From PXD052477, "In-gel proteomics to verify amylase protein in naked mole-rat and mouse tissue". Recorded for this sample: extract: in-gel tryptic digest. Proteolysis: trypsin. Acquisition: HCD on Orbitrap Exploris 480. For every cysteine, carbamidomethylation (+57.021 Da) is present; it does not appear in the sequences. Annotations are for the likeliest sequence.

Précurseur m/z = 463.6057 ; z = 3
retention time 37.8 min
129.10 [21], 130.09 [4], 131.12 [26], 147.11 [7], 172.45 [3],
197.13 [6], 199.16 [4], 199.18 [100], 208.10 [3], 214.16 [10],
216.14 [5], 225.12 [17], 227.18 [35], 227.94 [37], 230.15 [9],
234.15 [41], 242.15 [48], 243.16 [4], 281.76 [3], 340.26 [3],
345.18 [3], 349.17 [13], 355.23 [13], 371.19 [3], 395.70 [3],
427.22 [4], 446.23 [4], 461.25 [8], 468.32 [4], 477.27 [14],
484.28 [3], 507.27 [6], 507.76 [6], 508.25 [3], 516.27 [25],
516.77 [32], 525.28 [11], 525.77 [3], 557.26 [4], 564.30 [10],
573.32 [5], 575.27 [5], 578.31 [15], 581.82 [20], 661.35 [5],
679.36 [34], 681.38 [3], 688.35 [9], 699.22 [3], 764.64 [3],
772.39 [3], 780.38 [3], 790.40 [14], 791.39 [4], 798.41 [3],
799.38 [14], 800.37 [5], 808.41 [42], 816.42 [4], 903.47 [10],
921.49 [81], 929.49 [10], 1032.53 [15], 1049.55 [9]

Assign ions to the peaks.
ion	m/z
y1-H2O	129.10
y1-NH3	130.09
y1	147.11
a2	199.18
LQ-CO internal	214.16
y2-H2O	216.14
b2	227.18
TK internal	230.15
y2	234.15
LQ internal	242.15
b3	340.26
y3	349.17
LLQ internal	355.23
QLE internal	371.19
y7-H2O²⁺	395.70
y8²⁺	461.25
b4	468.32
y4	477.27
LQLE internal	484.28
y9-H2O²⁺	516.27
y9-NH3²⁺	516.77
y9²⁺	525.28
y5	578.31
y10²⁺	581.82
y6-H2O	661.35
y6	679.36
y7-H2O	790.40
y7-NH3	791.39
y7	808.41
y8-H2O	903.47
y8	921.49
y9-NH3	1032.53
y9	1049.55

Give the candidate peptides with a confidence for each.
LLLQLETTKN(+0.98)SK [0.99]

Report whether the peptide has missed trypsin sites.
Yes; the enzyme missed 1, after K9.

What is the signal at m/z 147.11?
At m/z 147.11 the ion is y1, which denotes the last residue (K), charge 1+.